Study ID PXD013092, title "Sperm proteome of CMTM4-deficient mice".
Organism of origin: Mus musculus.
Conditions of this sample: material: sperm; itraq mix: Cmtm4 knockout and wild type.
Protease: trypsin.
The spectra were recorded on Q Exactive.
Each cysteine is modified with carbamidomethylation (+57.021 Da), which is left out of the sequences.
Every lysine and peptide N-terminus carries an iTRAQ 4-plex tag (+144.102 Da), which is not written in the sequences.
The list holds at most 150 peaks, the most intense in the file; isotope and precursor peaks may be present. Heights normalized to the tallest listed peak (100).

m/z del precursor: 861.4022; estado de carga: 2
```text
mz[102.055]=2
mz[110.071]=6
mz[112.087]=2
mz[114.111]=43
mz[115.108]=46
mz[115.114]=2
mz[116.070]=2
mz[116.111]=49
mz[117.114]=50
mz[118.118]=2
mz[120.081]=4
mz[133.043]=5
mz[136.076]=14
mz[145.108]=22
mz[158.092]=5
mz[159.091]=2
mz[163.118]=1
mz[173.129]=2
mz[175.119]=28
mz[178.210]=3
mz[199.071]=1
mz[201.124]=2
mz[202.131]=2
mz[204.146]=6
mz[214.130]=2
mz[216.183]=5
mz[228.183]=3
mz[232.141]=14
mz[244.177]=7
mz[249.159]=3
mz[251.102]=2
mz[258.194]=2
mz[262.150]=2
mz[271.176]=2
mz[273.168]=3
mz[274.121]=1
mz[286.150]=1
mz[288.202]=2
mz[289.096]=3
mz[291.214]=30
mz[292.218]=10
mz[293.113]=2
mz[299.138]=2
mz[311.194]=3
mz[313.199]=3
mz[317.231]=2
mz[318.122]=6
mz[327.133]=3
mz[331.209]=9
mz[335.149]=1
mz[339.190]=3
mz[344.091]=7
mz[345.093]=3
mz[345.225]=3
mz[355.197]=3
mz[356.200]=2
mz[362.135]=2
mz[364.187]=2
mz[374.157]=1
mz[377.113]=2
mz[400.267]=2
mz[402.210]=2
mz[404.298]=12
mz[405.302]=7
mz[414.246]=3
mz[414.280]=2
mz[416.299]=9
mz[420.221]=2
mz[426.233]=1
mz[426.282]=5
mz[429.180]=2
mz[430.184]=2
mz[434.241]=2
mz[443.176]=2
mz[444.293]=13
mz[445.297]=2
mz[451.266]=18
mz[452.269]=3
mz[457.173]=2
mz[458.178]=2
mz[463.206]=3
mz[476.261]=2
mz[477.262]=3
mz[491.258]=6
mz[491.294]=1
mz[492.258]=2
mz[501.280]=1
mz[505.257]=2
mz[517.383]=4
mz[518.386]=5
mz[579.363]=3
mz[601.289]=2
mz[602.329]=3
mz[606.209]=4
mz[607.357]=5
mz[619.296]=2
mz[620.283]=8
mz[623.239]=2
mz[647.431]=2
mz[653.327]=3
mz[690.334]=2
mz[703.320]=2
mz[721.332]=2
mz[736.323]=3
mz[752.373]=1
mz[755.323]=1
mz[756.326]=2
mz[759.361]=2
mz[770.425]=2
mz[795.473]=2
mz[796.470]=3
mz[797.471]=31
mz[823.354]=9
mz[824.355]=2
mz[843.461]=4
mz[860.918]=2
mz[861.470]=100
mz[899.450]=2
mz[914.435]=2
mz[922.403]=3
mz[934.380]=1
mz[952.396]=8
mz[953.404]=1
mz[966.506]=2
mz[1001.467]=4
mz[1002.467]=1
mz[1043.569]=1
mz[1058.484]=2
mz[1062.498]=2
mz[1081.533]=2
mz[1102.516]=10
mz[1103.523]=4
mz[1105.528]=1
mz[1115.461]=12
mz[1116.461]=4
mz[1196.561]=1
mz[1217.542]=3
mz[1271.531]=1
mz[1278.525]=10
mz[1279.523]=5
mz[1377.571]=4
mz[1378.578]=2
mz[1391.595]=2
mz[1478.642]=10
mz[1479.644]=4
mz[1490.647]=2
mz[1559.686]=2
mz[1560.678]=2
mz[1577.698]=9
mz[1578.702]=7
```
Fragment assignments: imm E (102.055), imm R-17 (112.087), reporter (114.111), reporter (115.108), reporter (115.114), reporter (116.111), reporter (117.114), reporter isotope (118.118), imm C(cam) (133.043), imm Y (136.076), cleaved tag (145.108), y1-17 (158.092), y1 (175.119), a1 (216.183), b1 (244.177), internal-CGA (289.096), b2-18 (313.199), y2-17 (318.122), b2 (331.209), y2 (335.149), internal-SLY (364.187), a3 (416.299), b3-18 (426.282), b3 (444.293), b3 isotope (445.297), y4 (463.206), a4 (579.363), y5-17 (606.209), b4 (607.357), y5 (623.239), y6 (736.323), b5 (770.425), y7 (823.354), y7 isotope (824.355), y8-18 (934.380), y8 (952.396), y8 isotope (953.404), y9 (1115.461), y9 isotope (1116.461), y10 (1278.525), y10 isotope (1279.523), y11 (1391.595), y12 (1478.642), y12 isotope (1479.644)
Candidate peptides:
- VSLYYESLCGACR (confidence 0.90)
PTMs: only the fixed ones; Chemical formula: C71[13C]3H116N19[15N]O23S2; Mass error: -7.9 ppm; Intensity explained: 47%; Backbone bonds with an ion: 11 of 12; Protein's organism: Mus musculus; Measured neutral mass: 1720.790 Da; Residues whose order the peaks leave open: G10-A11